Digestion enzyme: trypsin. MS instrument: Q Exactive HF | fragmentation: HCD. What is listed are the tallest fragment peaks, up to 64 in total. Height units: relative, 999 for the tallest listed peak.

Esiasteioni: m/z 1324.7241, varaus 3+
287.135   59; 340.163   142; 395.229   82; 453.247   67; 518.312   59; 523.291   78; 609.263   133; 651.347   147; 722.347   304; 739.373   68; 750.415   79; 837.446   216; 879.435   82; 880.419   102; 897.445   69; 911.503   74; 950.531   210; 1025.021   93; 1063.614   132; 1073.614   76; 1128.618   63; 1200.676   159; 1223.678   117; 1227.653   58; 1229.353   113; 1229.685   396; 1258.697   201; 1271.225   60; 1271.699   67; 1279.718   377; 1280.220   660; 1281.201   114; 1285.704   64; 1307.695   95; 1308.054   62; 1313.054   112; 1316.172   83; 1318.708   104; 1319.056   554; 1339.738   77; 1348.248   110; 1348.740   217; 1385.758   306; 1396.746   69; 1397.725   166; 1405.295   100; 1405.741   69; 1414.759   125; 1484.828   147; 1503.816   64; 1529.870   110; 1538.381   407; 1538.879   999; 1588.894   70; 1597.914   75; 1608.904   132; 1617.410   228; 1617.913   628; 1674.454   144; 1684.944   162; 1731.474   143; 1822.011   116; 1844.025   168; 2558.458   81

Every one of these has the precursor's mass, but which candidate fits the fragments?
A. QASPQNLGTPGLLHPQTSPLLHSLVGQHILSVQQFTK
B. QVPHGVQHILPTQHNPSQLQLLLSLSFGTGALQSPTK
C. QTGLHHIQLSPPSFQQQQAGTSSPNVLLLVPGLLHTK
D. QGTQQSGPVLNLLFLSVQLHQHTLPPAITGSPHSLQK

Which one? A, QASPQNLGTPGLLHPQTSPLLHSLVGQHILSVQQFTK.

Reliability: high
Marked peaks:
- y3, 395.229
- y4, 523.291
- y5, 651.347
- y6, 750.415
- y7, 837.446
- y8, 950.531
- y9, 1063.614
- y10, 1200.676
- y12, 1385.758
- y13, 1484.828
- y14, 1597.914
- y15, 1684.944
- y16, 1822.011
- y16^2+, 911.503
- y23, 2558.458
- y23^2+, 1279.718
- y24^2+, 1348.248
- y28^2+, 1538.381
- y29^2+, 1588.894
- y30^2+, 1617.410
- y34^3+, 1229.353
- b3, 287.135
- b7, 739.373
- b9, 897.445
- b14, 1414.759
- y24-NH3^2+, 1339.738
- y28-NH3^2+, 1529.870
- y30-NH3^2+, 1608.904
- b6-NH3, 609.263
- b7-NH3, 722.347
- b9-H2O, 879.435
- b9-NH3, 880.419
- b14-H2O, 1396.746
- b14-NH3, 1397.725
- b25-NH3^2+, 1285.704
- prec-H2O^3+, 1318.708
- prec-NH3^3+, 1319.056
- internal PQN, 340.163
- internal PQNL, 453.247
- internal PGLLH, 518.312
- y34^3+ M+1, 1229.685
- y23^2+ M+1, 1280.220
- y24^2+ M+1, 1348.740
- y28^2+ M+1, 1538.879
- y30^2+ M+1, 1617.913